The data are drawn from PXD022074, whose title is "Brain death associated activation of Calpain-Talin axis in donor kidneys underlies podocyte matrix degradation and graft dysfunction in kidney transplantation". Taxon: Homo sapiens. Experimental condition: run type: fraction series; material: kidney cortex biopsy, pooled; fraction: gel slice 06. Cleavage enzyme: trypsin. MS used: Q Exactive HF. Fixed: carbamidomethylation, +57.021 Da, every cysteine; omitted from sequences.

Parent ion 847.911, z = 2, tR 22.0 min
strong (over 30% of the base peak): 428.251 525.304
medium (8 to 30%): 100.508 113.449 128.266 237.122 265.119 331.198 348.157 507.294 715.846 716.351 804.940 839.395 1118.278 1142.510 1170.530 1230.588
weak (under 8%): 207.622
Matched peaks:
525.304,y5
428.251,y4
237.122,a2
331.198,y3
265.119,b2
839.395,precursor-NH3++
1230.588,y11
507.294,y5-H2O
348.157,b3-H2O
Top candidate: TYTVNHETSHPPPSK
Estimated probability: 90%
PTMs: none
Formula: C74H111N21O25
Matched intensity: 73%
Bonds covered: 5 of 14
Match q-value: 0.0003
Protein match: Calmin (CLMN, Q96JQ2)
Protein positions: 335-349
Species: Homo sapiens
Residues whose order the peaks leave open: T1-Y2, T3-V4, N5-H10, P13-K15